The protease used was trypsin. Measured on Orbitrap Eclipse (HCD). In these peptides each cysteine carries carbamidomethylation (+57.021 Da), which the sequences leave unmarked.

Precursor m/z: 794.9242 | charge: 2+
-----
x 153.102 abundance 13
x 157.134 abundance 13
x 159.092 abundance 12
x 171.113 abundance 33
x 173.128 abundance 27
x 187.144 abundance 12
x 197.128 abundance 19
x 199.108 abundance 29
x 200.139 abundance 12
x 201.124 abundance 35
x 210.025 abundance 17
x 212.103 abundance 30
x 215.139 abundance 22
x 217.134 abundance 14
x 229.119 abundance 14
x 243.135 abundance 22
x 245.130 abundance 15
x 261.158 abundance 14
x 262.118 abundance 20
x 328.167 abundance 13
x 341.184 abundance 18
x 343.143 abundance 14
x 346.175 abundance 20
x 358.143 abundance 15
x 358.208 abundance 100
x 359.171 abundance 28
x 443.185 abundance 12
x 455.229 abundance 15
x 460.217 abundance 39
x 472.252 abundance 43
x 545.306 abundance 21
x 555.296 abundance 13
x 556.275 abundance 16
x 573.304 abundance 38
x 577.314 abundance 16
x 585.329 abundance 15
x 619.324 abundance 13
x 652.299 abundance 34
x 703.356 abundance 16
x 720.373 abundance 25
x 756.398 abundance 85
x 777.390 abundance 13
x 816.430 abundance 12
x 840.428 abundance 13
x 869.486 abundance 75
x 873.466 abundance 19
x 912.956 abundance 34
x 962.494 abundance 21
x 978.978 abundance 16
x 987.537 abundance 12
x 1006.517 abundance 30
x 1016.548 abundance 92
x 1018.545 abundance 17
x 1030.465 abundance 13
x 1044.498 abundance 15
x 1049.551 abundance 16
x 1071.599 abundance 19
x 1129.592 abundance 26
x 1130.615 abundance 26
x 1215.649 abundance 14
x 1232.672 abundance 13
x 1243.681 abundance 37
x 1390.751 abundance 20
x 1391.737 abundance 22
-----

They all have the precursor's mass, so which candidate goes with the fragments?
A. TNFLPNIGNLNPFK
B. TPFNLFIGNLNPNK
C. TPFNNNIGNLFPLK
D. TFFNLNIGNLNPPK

B, namely TPFNLFIGNLNPNK.

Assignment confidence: 0.99
Annotated peaks:
ion	m/z
y3	358.21
y9	1016.55
y7	756.40
y8	869.49
y4	472.25
b4	460.22
b5	573.30
y11	1243.68
a2	171.11
internal NP	212.10
b2	199.11
internal PFN	359.17
b6	720.37
a5	545.31
y12	1390.75
internal FN	262.12
b3	346.18
y3-NH3	341.18
b5-NH3	556.28
b6-NH3	703.36
y5	585.33
internal PF	245.13
y4-NH3	455.23
internal PF-CO	217.13
y2	261.16
b3-H2O	328.17
b5-H2O	555.30
internal PFNLF	619.32
b7-NH3	816.43
b4-NH3	443.19